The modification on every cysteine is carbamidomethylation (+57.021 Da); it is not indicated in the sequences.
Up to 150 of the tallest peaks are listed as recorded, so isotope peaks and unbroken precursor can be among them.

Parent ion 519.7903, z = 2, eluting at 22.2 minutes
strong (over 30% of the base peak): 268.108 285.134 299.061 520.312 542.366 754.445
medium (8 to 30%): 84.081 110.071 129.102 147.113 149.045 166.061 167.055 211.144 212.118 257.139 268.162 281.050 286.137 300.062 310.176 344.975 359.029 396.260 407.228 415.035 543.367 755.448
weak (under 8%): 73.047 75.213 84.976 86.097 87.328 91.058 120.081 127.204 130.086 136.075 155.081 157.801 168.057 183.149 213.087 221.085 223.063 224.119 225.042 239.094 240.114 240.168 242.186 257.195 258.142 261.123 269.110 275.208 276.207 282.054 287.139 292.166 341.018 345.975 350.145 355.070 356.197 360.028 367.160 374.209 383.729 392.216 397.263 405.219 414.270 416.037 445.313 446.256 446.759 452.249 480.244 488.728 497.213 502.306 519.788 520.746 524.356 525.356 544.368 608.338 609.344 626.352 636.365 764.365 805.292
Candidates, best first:
* FHPDPGLKK	very strong
Modified residues: none
Formula: C49H75N13O12
Theoretical neutral mass: 1037.5658 Da
Intensity explained: 48%
Protein: Rieske [2Fe-2S] oxygenase (BATR1942_02845, A0ABM5LUR7)
Species: Bacillus atrophaeus
Observed mass: 1037.566 Da
Residues whose order the peaks leave open: P3-D4, G6-L7
Annotated peaks: 84.081 -> K-NH3 immonium, 86.097 -> L/I immonium, 110.071 -> H immonium, 120.081 -> F immonium, 129.102 -> y1-H2O, 130.086 -> y1-NH3, 147.113 -> y1, 155.081 -> int. PG, 213.087 -> int. PD, 242.186 -> int. LK, 257.139 -> a2, 257.195 -> y2-H2O, 258.142 -> a2 isotope, 275.208 -> y2, 285.134 -> b2, 286.137 -> b2 isotope, 287.139 -> b2 2nd isotope, 350.145 -> int. HPD, 367.160 -> int. PDPG, 396.260 -> int. PGLK, 397.263 -> int. PGLK isotope, 445.313 -> y4, 446.256 -> y8++, 446.759 -> y8++ isotope, 480.244 -> int. PDPGL, 497.213 -> b4, 519.788 -> precursor++, 542.366 -> y5, 543.367 -> y5 isotope, 544.368 -> y5 2nd isotope, 608.338 -> int. PDPGLK, 609.344 -> int. PDPGLK isotope, 754.445 -> y7, 755.448 -> y7 isotope, 764.365 -> b7

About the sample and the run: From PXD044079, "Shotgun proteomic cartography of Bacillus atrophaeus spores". Sample organism: Bacillus atrophaeus ATCC 9372. Sample details: strain: ATCC 9372; material: spores; extract: SDS-PAGE single band, trypsin digest. Peptides were produced with trypsin as the protease. The spectra were recorded on Q Exactive HF.